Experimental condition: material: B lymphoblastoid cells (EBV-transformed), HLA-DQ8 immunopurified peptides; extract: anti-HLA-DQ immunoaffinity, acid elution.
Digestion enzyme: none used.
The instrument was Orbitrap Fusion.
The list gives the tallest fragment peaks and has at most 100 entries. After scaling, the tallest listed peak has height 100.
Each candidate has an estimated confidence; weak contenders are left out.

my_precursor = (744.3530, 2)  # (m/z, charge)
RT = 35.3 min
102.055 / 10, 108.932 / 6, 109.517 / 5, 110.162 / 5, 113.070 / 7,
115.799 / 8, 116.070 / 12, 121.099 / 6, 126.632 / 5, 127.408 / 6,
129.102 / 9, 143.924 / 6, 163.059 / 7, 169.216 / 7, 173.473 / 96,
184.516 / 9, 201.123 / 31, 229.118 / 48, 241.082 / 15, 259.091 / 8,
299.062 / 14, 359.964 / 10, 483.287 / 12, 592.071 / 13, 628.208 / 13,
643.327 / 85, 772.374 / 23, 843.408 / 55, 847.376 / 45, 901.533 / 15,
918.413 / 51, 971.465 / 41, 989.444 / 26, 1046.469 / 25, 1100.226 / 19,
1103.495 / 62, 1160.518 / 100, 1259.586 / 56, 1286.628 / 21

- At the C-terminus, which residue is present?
  Glutamate (E).

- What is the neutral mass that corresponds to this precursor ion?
  The m/z less the proton mass (1.00728), all multiplied by 2, is 1486.691 Da.

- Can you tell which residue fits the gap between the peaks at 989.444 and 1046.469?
  Subtraction gives 57.025, which matches the residue mass of glycine (G) (57.021).

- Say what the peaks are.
  - y7, 847.38
- y8 +A, 918.41
- y9 +A, 989.44
- y10 +G, 1046.47
- y11 +G, 1103.50
- y12 +G, 1160.52
- y13 +V, 1259.59
- b2 +VE, 229.12
- a2, 201.12
- Imm-E, 102.06

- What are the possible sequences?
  {"VEVGGGAAGERELDE": "99%"}

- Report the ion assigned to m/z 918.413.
  Peak at m/z 918.413, assigned y8: the last 8 residues (AGERELDE), charge 1+.

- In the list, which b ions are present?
  b2.

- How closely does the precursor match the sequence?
  Taking 744.3523 as the calculated m/z, the error equals +1.0 ppm.

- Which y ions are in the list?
  y7, y8, y9, y10, y11, y12 and y13.